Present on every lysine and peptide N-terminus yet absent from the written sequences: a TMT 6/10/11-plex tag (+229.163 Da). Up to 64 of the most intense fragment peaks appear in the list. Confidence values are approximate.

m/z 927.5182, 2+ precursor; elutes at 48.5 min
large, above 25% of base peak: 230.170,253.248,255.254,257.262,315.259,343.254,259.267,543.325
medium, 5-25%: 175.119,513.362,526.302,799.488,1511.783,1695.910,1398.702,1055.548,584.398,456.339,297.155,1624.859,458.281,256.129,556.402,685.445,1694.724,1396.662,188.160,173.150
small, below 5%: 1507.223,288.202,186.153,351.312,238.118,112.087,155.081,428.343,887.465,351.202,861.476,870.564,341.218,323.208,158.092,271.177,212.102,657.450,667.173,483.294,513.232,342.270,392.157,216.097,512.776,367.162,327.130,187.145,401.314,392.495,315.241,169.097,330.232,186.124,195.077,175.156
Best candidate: IIGATNPAQSEPGTIR
Conf.: near certain
Error: +0.5 ppm | Bonds covered: 10 of 15 | Observed mass: 1853.022 Da
Fragment annotation: {"immonium R-NH3": 112.09, "y1-NH3": 158.09, "y1": 175.12, "whole tag": 230.17, "internal-PGT-H2O": 238.12, "internal-PGT": 256.13, "y2-NH3": 271.18, "y2": 288.20, "internal-PAQ": 297.16, "a1": 315.26, "b1": 343.25, "a2": 428.34, "b2": 456.34, "internal-PAQSE": 513.23, "b3": 513.36, "y5-NH3": 526.30, "y5": 543.33, "a4": 556.40, "b4": 584.40, "a5": 657.45, "b5": 685.45, "b6": 799.49, "y8": 887.47, "y10": 1055.55, "y14": 1398.70, "y15": 1511.78}

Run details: The biological material was derived from Lathyrus oleraceus subsp. oleraceus. The sample: material: seed protein isolate. Cleavage enzyme: trypsin. Run on Q Exactive.